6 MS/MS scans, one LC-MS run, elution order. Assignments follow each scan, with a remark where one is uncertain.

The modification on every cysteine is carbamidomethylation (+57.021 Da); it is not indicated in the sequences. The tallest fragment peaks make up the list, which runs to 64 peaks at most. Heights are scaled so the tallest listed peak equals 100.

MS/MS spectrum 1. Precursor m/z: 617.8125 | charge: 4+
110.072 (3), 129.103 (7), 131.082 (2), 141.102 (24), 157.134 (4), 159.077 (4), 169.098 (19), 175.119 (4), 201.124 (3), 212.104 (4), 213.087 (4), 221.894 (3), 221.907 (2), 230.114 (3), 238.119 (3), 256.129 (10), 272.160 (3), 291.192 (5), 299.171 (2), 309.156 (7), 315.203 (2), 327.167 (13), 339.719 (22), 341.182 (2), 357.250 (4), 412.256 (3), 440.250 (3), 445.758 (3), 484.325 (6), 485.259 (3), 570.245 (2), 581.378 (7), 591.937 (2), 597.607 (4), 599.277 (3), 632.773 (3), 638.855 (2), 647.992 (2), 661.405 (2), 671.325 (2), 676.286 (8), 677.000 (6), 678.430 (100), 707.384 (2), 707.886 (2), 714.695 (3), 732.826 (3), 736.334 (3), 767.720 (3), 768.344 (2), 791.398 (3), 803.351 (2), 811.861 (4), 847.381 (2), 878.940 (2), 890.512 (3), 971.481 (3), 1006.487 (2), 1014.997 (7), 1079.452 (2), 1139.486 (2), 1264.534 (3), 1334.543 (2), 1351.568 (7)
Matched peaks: 175.119 y1+, 484.325 y4+, 581.378 y5+, 291.192 y5++, 678.430 y6+, 339.719 y6++, 890.512 y8+, 445.758 y8++, 638.855 y12++, 707.384 y13++, 878.940 y16++, 971.481 y18++, 647.992 y18+++, 1014.997 y19++, 677.000 y19+++, 714.695 y20+++, 169.098 b2+, 256.129 b3+, 327.167 b4+, 440.250 b5+, 597.607 b18+++, 661.405 y6-NH3+, 1006.487 y19-NH3++, 238.119 b3-H2O+, 309.156 b4-H2O+, 141.102 a2+, 299.171 a4+, 412.256 a5+, 131.082 AS-CO internal, 159.077 AS internal, 201.124 IS internal, 212.104 ASA-H2O internal, 213.087 PD internal, 230.114 ASA internal, 272.160 SAI internal, 341.182 KPD internal, 110.072 imm(H), 707.886 y13++ iso1
Candidate sequences:
1. PASAISGQNNN(deam)HSGNKPDPPPVLR: outside chance
2. PASAISGQN(deam)NNHSGNKPDPPPVLR: outside chance
3. PASAISGQNN(deam)NHSGNKPDPPPVLR: outside chance
From protein: Ensconsin (MAP7, Q14244)
Protein's organism: Homo sapiens

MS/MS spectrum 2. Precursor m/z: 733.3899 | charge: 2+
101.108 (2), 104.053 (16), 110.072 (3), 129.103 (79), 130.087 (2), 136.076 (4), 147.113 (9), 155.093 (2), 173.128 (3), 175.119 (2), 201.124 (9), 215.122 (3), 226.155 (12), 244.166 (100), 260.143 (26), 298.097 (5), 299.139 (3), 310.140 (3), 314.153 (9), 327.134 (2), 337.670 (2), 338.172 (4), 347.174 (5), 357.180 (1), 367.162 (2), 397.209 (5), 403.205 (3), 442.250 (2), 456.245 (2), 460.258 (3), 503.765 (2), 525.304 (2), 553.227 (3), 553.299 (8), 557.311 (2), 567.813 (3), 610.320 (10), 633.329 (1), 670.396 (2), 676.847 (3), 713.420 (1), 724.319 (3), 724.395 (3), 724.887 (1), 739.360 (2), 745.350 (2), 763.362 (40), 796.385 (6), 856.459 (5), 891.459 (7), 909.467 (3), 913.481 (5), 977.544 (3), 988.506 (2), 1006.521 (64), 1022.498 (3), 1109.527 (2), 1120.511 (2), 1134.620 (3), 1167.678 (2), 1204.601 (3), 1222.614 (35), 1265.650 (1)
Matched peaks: 147.113 y1+, 244.166 y2+, 456.245 y4+, 553.299 y5+, 610.320 y6+, 739.360 y7+, 796.385 y8+, 909.467 y9+, 1006.521 y10+, 503.765 y10++, 1134.620 y11+, 567.813 y11++, 1265.650 y12+, 633.329 y12++, 676.847 y13++, 201.124 b2+, 460.258 b4+, 557.311 b5+, 670.396 b6+, 856.459 b8+, 913.481 b9+, 1222.614 b12+, 129.103 y1-H2O+, 130.087 y1-NH3+, 226.155 y2-H2O+, 891.459 y9-H2O+, 988.506 y10-H2O+, 314.153 b3-H2O+, 442.250 b4-H2O+, 1204.601 b12-H2O+, 173.128 a2+, 260.143 MK internal, 310.140 PPD internal, 347.174 SMK internal, 357.180 LGEG internal, 367.162 GPPD internal, 397.209 PLGE internal, 101.108 imm(K), 104.053 imm(M)
Candidate sequences:
1. LSMKPLGEGPPDPK: secure
Modifications: none
Monoisotopic mass: 1464.7647 Da
Cleavages seen: 12 of 13
From protein: Brefeldin A-inhibited guanine nucleotide-exchange protein 2 (ARFGEF2, Q9Y6D5)
Protein's organism: Homo sapiens
Order not shown by the fragments: P11-D12

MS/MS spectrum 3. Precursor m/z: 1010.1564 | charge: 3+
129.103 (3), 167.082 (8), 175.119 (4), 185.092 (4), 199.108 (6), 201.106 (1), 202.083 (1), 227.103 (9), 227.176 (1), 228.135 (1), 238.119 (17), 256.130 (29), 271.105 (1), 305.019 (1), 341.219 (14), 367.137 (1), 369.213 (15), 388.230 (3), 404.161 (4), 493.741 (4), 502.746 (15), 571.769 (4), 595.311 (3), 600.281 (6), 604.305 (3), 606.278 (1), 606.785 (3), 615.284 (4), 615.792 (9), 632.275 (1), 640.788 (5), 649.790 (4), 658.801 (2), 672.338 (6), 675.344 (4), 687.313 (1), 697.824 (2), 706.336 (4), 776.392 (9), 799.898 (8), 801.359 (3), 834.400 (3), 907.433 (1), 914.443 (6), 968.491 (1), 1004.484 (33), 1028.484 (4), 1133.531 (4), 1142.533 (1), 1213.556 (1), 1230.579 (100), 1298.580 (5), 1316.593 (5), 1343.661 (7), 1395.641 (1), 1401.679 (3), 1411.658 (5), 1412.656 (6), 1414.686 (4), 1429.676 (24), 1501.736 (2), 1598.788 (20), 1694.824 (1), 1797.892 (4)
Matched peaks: 175.119 y1+, 388.230 y4+, 604.305 y6+, 675.344 y7+, 776.392 y8+, 907.433 y9+, 1004.484 y10+, 502.746 y10++, 1133.531 y11+, 1230.579 y12+, 615.792 y12++, 1343.661 y13+, 672.338 y13++, 1501.736 y15+, 1598.788 y16+, 799.898 y16++, 404.161 b3+, 600.281 b5+, 687.313 b6+, 801.359 b7+, 914.443 b8+, 1028.484 b9+, 1142.533 b10+, 571.769 b10++, 615.284 b11++, 1316.593 b12+, 658.801 b12++, 1429.676 b13+, 1797.892 b17+, 493.741 y10-H2O++, 1213.556 y12-NH3+, 606.785 y12-H2O++, 227.103 b2-NH3+, 606.278 b11-H2O++, 1298.580 b12-H2O+, 649.790 b12-H2O++, 1411.658 b13-H2O+, 1412.656 b13-NH3+, 706.336 b13-H2O++, 1401.679 a13+, 167.082 PS-H2O internal, 185.092 PS internal, 202.083 SN internal, 228.135 NI internal, 238.119 PSA-H2O internal, 256.130 PSA internal, 369.213 IPSA internal, 595.311 PSALPE internal
Candidate sequences:
1. KDCPVSNINNSSIPSALPEPMTASEAAAR with an M+1 precursor: probable
Modifications: only the fixed ones
Monoisotopic mass: 3026.4437 Da
Cleavages seen: 21 of 28
From protein: BMP-2-inducible protein kinase (BMP2K, Q9NSY1)
Protein's organism: Homo sapiens
Order not shown by the fragments: K1-C3, P4-V5, S15-A16, S24-E25

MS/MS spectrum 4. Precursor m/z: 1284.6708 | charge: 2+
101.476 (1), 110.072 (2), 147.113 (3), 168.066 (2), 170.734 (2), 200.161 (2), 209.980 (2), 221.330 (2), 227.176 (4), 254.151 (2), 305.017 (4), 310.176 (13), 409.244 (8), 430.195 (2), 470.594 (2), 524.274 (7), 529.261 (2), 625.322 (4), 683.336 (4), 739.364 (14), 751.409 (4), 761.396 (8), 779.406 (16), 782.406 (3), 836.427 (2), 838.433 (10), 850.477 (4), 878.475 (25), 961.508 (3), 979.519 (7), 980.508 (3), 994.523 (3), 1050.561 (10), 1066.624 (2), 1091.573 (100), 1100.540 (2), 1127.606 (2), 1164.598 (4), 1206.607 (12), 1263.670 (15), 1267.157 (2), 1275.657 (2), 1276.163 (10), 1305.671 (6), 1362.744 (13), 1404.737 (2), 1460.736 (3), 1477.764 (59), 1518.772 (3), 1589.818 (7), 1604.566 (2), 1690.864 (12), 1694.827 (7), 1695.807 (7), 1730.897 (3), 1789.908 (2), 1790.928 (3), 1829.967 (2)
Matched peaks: 147.113 y1+, 310.176 y2+, 409.244 y3+, 524.274 y4+, 625.322 y5+, 739.364 y6+, 838.433 y7+, 994.523 y9+, 1091.573 y10+, 1206.607 y11+, 1305.671 y12+, 1404.737 y13+, 1518.772 y14+, 1589.818 y15+, 1690.864 y16+, 1100.540 y21++, 227.176 b2+, 779.406 b8+, 878.475 b9+, 979.519 b10+, 1050.561 b11+, 1164.598 b12+, 1263.670 b13+, 1362.744 b14+, 1477.764 b15+, 1730.897 b18+, 1829.967 b19+, 761.396 b8-H2O+, 961.508 b10-H2O+, 1460.736 b15-NH3+, 751.409 a8+, 850.477 a9+, 1275.657 precursor-H2O++, 1276.163 precursor-NH3++, 254.151 PGV internal, 430.195 VNTD internal, 110.072 imm(H)
Candidate sequences:
1. LLAAEGSHVTANVVDPGVVNTDVYK: secure
Modifications: none
Monoisotopic mass: 2567.3231 Da
Cleavages seen: 18 of 24
From protein: Polyprenol dehydrogenase (DHRSX, Q8N5I4)
Protein's organism: Homo sapiens
Order not shown by the fragments: E5-H8, G17-V18

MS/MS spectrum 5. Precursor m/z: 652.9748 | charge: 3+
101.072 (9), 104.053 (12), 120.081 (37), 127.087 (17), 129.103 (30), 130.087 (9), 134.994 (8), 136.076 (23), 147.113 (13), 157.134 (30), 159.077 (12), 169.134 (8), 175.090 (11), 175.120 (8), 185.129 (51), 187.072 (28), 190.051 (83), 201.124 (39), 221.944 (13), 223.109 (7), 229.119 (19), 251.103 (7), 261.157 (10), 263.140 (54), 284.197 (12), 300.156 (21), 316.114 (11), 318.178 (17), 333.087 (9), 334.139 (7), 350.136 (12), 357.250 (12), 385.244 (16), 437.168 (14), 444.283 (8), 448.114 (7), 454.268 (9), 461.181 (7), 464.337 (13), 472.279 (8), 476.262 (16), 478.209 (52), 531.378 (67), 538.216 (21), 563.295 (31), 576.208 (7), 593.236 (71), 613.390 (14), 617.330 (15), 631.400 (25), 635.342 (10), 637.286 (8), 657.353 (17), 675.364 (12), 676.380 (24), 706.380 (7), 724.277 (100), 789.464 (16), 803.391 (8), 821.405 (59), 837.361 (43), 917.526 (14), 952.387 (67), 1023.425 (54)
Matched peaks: 147.113 y1+, 261.157 y2+, 318.178 y3+, 478.209 y4+, 593.236 y5+, 724.277 y6+, 837.361 y7+, 952.387 y8+, 1023.425 y9+, 185.129 b2+, 284.197 b3+, 385.244 b4+, 472.279 b5+, 635.342 b6+, 706.380 b7+, 821.405 b8+, 129.103 y1-H2O+, 130.087 y1-NH3+, 461.181 y4-NH3+, 576.208 y5-NH3+, 454.268 b5-H2O+, 617.330 b6-H2O+, 803.391 b8-H2O+, 157.134 a2+, 357.250 a4+, 444.283 a5+, 159.077 AD-CO internal, 187.072 AD internal, 201.124 VT internal, 223.109 SY-CO internal, 229.119 DI internal, 251.103 SY internal, 300.156 ADI internal, 333.087 DCG internal, 350.136 YAD internal, 437.168 SYAD internal, 104.053 imm(M), 136.076 imm(Y)
Candidate sequences:
1. LAVTSYADIADLMDCGNK: secure
Modifications: only the fixed ones
Monoisotopic mass: 1955.8969 Da
Cleavages seen: 16 of 17
From protein: Kinesin-like protein KIF1C (KIF1C, O43896)
Protein's organism: Homo sapiens
Order not shown by the fragments: L1-A2

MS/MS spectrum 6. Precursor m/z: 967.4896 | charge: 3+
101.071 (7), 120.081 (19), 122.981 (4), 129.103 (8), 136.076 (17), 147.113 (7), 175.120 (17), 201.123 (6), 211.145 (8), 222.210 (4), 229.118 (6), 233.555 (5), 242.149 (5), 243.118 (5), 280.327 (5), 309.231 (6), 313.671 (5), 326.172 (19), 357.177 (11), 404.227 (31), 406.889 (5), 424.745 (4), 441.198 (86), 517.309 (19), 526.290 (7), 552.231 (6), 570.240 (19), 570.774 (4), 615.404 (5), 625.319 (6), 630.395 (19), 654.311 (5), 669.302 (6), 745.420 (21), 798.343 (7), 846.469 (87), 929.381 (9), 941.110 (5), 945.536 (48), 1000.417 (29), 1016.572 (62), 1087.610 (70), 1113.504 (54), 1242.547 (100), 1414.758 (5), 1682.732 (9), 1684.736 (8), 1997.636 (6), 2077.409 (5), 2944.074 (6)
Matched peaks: 175.120 y1+, 404.227 y3+, 517.309 y4+, 630.395 y5+, 745.420 y6+, 846.469 y7+, 945.536 y8+, 1016.572 y9+, 1087.610 y10+, 669.302 b6-NH3+, 798.343 b7-NH3+, 929.381 b8-NH3+, 1000.417 b9-NH3+, 1113.504 b10-NH3+, 1242.547 b11-NH3+, 1682.732 b15-NH3+, 101.071 a1+, 201.123 SL internal, 211.145 PL internal, 229.118 LD internal, 242.149 AAV internal, 326.172 PLD internal, 441.198 PLDD internal, 625.319 PLDDIA internal, 136.076 imm(Y)
Candidate sequences:
1. QGSLYHEMAIEPLDDIAAVTDILTQR with an M+1 precursor: probable
Modifications: none
Monoisotopic mass: 2898.4433 Da
Cleavages seen: 9 of 25
From protein: Rhotekin (RTKN, Q9BST9)
Protein's organism: Homo sapiens
Order not shown by the fragments: Q1-I16, T24-Q25

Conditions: This one is from Homo sapiens. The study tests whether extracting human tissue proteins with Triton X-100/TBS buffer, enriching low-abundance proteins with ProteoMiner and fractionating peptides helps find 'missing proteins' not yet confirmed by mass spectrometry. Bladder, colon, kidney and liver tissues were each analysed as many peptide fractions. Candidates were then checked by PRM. The sample: material: kidney tissue; method: LC-MS/MS, Q Exactive HF. The proteins had been digested by trypsin. MS/MS fragmentation: HCD.